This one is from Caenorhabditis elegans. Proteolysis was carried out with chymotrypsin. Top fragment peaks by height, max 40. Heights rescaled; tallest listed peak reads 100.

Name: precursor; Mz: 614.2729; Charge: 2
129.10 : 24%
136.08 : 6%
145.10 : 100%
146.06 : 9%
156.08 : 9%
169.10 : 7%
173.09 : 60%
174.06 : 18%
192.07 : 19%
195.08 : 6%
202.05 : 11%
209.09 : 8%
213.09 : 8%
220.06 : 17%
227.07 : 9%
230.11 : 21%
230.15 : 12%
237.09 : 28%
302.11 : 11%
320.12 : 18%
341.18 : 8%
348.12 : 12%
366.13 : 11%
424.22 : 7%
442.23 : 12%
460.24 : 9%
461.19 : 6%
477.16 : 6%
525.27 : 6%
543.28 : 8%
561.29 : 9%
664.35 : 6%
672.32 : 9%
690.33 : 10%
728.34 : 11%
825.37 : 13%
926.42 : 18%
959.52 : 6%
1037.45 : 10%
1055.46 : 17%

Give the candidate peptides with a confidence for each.
TAETKTTEEW[Dioxidation] - highly likely, 90%

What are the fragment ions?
[(145.10, "a_2+"), (173.09, "b_2+"), (230.15, "internal TK"), (237.09, "y_1+"), (348.12, "y_2-H2O+"), (366.13, "y_2+"), (460.24, "internal ETKT"), (461.19, "internal TTEE"), (477.16, "y_3-H2O+"), (825.37, "y_6+"), (926.42, "y_7+"), (1037.45, "y_8-H2O+"), (1055.46, "y_8+")]